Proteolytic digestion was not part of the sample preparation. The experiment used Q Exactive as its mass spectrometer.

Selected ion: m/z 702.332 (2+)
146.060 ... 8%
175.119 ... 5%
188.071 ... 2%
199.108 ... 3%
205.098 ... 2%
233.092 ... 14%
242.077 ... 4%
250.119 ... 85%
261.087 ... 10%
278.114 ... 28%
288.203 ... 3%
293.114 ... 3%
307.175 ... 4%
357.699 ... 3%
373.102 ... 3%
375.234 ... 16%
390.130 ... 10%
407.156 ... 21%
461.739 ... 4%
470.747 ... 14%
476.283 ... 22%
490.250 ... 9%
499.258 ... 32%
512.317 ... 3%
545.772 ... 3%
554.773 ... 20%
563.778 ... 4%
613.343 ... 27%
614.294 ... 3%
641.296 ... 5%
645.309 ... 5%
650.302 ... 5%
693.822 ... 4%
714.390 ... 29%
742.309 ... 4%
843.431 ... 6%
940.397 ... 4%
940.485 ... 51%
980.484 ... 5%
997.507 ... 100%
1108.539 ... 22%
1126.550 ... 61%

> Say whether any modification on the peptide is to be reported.
No, nothing to report.

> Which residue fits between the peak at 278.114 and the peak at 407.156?
The difference is 129.042, which corresponds to glutamate (E), residue mass 129.043.

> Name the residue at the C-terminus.
Arginine, R.

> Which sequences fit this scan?
  NYEGPETHTSLR	secure

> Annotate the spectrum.
175.119 y1
288.203 y2
375.234 y3
476.283 y4
613.343 y5
714.390 y6
357.699 y6²⁺
843.431 y7
940.485 y8
470.747 y8²⁺
997.507 y9
499.258 y9²⁺
1126.550 y10
563.778 y10²⁺
645.309 y11²⁺
278.114 b2
407.156 b3
461.739 y8-H2O²⁺
980.484 y9-NH3
490.250 y9-H2O²⁺
1108.539 y10-H2O
554.773 y10-H2O²⁺
261.087 b2-NH3
390.130 b3-NH3
250.119 a2
693.822 precursor-NH3²⁺
293.114 internal YE